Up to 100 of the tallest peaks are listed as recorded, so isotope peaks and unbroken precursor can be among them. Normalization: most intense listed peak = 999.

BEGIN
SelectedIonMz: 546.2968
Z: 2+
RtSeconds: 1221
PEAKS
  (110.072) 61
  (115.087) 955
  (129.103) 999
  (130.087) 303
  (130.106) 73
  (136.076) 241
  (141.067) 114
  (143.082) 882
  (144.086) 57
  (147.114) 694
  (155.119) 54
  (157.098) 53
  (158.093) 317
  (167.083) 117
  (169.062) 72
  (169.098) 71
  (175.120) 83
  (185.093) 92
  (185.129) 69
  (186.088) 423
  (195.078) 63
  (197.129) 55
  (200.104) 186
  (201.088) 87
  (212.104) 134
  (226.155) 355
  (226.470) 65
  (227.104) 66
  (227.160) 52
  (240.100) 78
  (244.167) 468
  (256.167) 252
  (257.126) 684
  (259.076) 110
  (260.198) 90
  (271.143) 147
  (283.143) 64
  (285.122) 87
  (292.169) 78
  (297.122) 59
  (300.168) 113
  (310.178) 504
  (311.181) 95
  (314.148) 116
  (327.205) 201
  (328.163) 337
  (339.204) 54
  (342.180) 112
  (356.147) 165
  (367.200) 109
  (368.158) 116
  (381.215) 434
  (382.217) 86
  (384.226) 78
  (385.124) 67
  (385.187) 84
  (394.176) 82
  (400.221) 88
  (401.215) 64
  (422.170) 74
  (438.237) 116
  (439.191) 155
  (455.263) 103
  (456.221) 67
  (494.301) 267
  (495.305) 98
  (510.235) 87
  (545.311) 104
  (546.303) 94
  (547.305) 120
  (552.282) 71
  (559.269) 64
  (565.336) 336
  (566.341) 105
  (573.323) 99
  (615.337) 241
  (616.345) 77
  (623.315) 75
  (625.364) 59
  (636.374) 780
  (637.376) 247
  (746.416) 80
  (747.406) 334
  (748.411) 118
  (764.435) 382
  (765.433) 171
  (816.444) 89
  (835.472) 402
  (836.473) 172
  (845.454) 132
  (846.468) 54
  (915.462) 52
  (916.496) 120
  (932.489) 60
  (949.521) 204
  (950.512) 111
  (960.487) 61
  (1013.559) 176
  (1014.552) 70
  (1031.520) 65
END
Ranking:
1) AANAQAALAYK | 99%
Matched intensity: 69% | Cleavages seen: 9 of 10 | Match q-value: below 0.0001
Annotation: 115.087 (a2), 129.103 (y1-H2O), 130.087 (y1-NH3), 130.106 (y1-H2O M+1), 136.076 (Y immonium), 143.082 (b2), 144.086 (b2 M+1), 147.114 (y1), 158.093 (internal AN-CO), 185.129 (internal AL), 186.088 (internal AN), 200.104 (internal AQ), 240.100 (b3-NH3), 256.167 (internal AAL), 257.126 (b3), 271.143 (internal AQA), 292.169 (y2-H2O), 300.168 (a4), 310.178 (y2), 311.181 (y2 M+1), 314.148 (internal NAQ), 327.205 (internal AALA), 328.163 (b4), 342.180 (internal AQAA), 381.215 (y3), 382.217 (y3 M+1), 384.226 (internal QAAL), 385.187 (internal ANAQ), 439.191 (b5-NH3), 456.221 (b5), 494.301 (y4), 495.305 (y4 M+1), 510.235 (b6-NH3), 565.336 (y5), 566.341 (y5 M+1), 636.374 (y6), 637.376 (y6 M+1), 747.406 (y7-NH3), 748.411 (y7-NH3 M+1), 764.435 (y7), 765.433 (y7 M+1), 835.472 (y8), 836.473 (y8 M+1), 932.489 (y9-NH3), 949.521 (y9)

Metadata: The peptides result from digestion with trypsin. Peptide fragmentation: HCD.